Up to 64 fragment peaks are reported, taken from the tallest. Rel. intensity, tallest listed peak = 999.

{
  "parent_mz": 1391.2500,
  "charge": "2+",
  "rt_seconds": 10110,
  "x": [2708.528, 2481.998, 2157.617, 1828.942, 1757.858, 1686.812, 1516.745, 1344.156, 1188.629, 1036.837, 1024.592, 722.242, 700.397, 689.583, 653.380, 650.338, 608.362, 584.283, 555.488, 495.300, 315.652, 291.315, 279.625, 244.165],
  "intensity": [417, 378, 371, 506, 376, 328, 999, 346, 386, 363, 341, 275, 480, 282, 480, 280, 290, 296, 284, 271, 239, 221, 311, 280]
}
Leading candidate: LLGALSALDVAQIAEQSNTSVANLSAPK
Reliability: low
Fragment assignments:
244.165  y2
700.397  y7
1024.592  b11
1188.629  y12
1516.745  y15
1828.942  y18

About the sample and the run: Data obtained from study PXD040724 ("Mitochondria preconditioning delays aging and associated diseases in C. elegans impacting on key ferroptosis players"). The biological source of the sample is Caenorhabditis elegans. Conditions of this sample: material: whole worms; extract: tryptic digest of worm lysate. The enzyme used for digestion was trypsin. Data were collected on Q Exactive.